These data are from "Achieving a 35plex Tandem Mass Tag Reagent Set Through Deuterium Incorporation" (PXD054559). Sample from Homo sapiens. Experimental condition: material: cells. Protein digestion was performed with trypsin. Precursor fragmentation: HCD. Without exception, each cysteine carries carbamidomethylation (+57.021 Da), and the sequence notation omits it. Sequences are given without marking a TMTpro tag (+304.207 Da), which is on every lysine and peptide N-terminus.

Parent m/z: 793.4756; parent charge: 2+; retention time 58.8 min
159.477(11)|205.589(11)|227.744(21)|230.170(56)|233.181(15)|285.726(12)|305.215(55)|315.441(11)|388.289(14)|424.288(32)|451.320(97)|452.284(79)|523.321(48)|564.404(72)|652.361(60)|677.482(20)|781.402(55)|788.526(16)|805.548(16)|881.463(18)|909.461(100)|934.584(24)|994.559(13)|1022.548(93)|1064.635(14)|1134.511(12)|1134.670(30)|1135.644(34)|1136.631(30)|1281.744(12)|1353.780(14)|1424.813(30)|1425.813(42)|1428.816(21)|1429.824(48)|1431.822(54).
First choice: FAEEQLLK (0.99)
Chemical formula: C61[13C]14H122N12[15N]4O20
Cleavages seen: 7 of 7
From protein: G patch domain-containing protein 4 (GPATCH4, Q5T3I0)
Species: Homo sapiens
Neutral mass: 1584.937 Da
Matched peaks: 451.320 y1, 564.404 y2, 677.482 y3, 805.548 y4, 934.584 y5, 1134.670 y7, 452.284 b1, 523.321 b2, 652.361 b3, 781.402 b4, 909.461 b5, 1022.548 b6, 1135.644 b7, 788.526 y4-NH3, 424.288 a1, 881.463 a5, 994.559 a6, 305.215 whole tag